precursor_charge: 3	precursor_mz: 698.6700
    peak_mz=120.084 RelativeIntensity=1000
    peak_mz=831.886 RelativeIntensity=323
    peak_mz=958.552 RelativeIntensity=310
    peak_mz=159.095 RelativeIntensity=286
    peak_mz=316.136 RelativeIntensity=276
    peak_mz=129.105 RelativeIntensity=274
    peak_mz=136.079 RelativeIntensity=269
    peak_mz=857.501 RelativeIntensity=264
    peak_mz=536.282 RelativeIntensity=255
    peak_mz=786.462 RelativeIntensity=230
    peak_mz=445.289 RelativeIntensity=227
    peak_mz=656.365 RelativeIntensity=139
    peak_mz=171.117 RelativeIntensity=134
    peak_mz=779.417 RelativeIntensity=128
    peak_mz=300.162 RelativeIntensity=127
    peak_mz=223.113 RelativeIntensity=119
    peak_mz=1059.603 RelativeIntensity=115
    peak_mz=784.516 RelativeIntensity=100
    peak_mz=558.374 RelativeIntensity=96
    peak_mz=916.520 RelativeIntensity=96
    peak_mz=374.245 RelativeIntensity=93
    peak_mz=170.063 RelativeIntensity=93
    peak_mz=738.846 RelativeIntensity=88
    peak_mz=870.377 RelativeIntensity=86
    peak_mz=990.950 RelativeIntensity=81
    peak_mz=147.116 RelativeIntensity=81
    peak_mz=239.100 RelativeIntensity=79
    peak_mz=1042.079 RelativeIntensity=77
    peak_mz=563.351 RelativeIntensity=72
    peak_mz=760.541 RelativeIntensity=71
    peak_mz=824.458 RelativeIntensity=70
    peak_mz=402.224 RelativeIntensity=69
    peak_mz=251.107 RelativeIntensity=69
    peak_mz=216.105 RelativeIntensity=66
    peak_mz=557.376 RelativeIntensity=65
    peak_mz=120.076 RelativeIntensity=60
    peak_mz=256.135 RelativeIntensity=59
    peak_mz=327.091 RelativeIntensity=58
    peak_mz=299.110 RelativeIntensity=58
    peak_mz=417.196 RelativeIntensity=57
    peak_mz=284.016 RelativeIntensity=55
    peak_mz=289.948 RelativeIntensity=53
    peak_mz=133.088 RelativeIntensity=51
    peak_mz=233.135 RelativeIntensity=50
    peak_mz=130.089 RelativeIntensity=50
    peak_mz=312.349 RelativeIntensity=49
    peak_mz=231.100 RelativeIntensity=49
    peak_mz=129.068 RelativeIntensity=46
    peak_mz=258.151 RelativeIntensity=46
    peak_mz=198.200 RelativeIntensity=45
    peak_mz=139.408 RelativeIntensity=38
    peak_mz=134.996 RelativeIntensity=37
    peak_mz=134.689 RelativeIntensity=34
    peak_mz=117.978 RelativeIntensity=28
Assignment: WETLNDAGFTTANN[Deamidated]IANLK, probability 0.20; WETLNDAGFTTAN[Deamidated]NIANLK, probability 0.15; WETLN[Deamidated]DAGFTTANNIANLK, probability 0.10; WETLNDAGFTTANNIANLK as its M+1 isotope, probability 0.10
Neutral mass: 2092.988 Da
What each peak is for the first candidate:
| m/z | ion |
|---|---|
| 374.25 | y3 |
| 130.09 | y1-NH3 |
| 656.37 | y6-NH3 |
| 870.38 | b8-NH3 |
| 120.08 | F immonium |

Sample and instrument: Sample species: Homo sapiens. Protease used: trypsin. Fragmentation used: HCD.